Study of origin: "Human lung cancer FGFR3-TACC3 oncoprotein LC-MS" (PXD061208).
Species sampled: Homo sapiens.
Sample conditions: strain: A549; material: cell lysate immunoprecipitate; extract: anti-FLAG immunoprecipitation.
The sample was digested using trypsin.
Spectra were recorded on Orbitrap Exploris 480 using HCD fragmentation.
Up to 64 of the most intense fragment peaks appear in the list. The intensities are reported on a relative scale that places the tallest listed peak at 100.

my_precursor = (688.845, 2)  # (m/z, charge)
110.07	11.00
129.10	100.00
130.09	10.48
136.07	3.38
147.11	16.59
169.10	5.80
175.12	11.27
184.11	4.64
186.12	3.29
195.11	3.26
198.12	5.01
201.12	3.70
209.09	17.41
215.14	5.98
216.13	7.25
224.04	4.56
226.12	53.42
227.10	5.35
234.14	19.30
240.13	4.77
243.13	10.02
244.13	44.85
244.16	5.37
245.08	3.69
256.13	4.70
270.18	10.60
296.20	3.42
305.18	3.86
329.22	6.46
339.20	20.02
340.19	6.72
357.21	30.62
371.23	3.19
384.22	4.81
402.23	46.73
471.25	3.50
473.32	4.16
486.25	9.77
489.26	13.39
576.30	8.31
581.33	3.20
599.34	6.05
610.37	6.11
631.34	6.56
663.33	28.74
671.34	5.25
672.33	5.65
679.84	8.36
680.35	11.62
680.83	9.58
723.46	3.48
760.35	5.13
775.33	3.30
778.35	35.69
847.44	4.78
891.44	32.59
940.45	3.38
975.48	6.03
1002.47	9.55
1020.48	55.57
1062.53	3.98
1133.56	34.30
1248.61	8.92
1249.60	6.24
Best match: DKIELDSSSPASK
Conf.: very strong
PTMs: none
Explained intensity: 77%
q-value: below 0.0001
Source protein: Cyclin-dependent kinase 2-interacting protein (CINP, Q9BW66)
Position in protein: 62-74
Protein's organism: Homo sapiens
Measured neutral mass: 1375.675 Da
Order not fixed by the main ion series: D1-K2
Marked peaks: 129.10 = y1-H2O | 130.09 = y1-NH3 | 147.11 = y1 | 169.10 = internal-PA | 215.14 = internal-IE-CO | 216.13 = a2 | 226.12 = b2-H2O | 227.10 = b2-NH3 | 234.14 = y2 | 243.13 = internal-IE | 244.13 = b2 | 256.13 = internal-SPA | 305.18 = y3 | 329.22 = a3 | 339.20 = b3-H2O | 357.21 = b3 | 371.23 = internal-KIE | 384.22 = y4-H2O | 402.23 = y4 | 471.25 = internal-IELD | 486.25 = b4 | 489.26 = y5 | 576.30 = y6 | 581.33 = b5-H2O | 599.34 = b5 | 663.33 = y7 | 679.84 = precursor-H2O++ | 760.35 = y8-H2O | 778.35 = y8 | 891.44 = y9 | 1002.47 = y10-H2O | 1020.48 = y10 | 1133.56 = y11